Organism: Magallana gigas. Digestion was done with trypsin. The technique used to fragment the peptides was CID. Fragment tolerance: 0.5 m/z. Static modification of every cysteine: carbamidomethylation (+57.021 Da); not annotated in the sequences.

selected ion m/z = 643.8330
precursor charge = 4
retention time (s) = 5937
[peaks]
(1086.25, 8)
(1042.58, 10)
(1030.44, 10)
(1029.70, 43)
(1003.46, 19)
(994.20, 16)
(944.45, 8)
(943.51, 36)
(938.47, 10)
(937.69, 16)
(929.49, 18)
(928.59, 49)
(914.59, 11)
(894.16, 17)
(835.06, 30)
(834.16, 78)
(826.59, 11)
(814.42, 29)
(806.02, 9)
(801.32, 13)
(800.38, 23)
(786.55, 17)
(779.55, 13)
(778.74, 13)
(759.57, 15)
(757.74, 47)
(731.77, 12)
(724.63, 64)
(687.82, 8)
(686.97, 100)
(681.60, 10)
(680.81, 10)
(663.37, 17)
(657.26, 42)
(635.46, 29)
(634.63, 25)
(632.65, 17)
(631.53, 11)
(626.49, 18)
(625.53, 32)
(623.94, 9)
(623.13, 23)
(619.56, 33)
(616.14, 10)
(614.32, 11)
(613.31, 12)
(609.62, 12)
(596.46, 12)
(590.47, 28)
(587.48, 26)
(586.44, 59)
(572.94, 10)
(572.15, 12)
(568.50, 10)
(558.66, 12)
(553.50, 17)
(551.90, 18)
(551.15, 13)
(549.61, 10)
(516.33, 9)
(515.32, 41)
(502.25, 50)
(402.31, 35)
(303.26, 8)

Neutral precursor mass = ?
Using (m/z − 1.00728) × 4, the mass is 2571.303 Da.

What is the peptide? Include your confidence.
IGLCHGHQVVPWGDTESLALVQR
Assignment confidence: 99%
Also possible: none in contention

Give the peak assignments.
303.26: y2
402.31: y3
515.32: y4
516.33: y4 M+1
568.50: y5-H2O
586.44: y5
587.48: y5 M+1
625.53: b17+++
686.97: b19+++
724.63: b20+++
757.74: b21+++
786.55: y7
894.16: b16++
928.59: b17-H2O++
937.69: b17++
994.20: b18++
1029.70: b19++
1086.25: b20++

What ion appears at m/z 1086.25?
mz=1086.25; ion=b20++; description=the first 20 residues (IGLCHGHQVVPWGDTESLAL), charge 2+